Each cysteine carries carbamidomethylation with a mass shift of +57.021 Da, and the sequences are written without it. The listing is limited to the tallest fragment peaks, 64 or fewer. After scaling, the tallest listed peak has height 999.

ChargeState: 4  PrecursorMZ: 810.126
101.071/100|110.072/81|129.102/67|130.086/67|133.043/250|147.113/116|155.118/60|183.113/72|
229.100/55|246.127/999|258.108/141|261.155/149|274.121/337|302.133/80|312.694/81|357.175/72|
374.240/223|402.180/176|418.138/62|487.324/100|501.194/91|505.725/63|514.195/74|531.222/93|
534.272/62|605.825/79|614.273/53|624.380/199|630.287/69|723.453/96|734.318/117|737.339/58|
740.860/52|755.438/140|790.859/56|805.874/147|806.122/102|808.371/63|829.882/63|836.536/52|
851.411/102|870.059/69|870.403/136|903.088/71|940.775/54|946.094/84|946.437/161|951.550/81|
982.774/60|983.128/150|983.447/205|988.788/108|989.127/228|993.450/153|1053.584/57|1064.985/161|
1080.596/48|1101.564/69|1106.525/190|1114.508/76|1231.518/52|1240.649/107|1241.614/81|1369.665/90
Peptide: CLQEVWGHVGADDLCQECEDIVHILNK, high
Modifications: only the fixed ones; Formula: C137H213N39O46S3; Calculated mass: 3236.4689 Da; Bonds covered: 19 of 26; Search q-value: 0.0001; Taxon: Homo sapiens; Peptide ends: one end was not made by the enzyme
Fragment ions:
m/z 101.071: Q immonium
m/z 110.072: H immonium
m/z 129.102: y1-H2O
m/z 130.086: y1-NH3
m/z 133.043: a1
m/z 147.113: y1
m/z 246.127: a2
m/z 258.108: int QE
m/z 261.155: y2
m/z 274.121: b2
m/z 312.694: y5++
m/z 357.175: int QEV
m/z 374.240: y3
m/z 402.180: b3
m/z 418.138: int CQE
m/z 487.324: y4
m/z 505.725: b8++
m/z 514.195: b4-NH3
m/z 531.222: b4
m/z 624.380: y5
m/z 630.287: b5
m/z 723.453: y6
m/z 734.318: b13++
m/z 740.860: y12-NH3++
m/z 790.859: b14++
m/z 805.874: precursor-NH3++++
m/z 806.122: precursor-NH3++++ iso1
m/z 836.536: y7
m/z 870.059: y22+++
m/z 903.088: y23+++
m/z 946.094: y24+++
m/z 946.437: y24+++ iso1
m/z 951.550: y8
m/z 988.788: y25+++
m/z 989.127: y25+++ iso1
m/z 1064.985: y18++
m/z 1080.596: y9
m/z 1114.508: y19++
m/z 1240.649: y10
m/z 1369.665: y11

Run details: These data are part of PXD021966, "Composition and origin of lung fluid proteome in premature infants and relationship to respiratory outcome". Source organism: Homo sapiens. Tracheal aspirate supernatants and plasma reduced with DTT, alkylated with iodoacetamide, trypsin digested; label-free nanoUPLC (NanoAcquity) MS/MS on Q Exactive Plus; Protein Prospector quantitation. Recorded for this sample: material: tracheal aspirate; clinical group: intubated premature infant with lung injury. The peptides come from proteins digested with trypsin. Tandem mass spectra were obtained by HCD.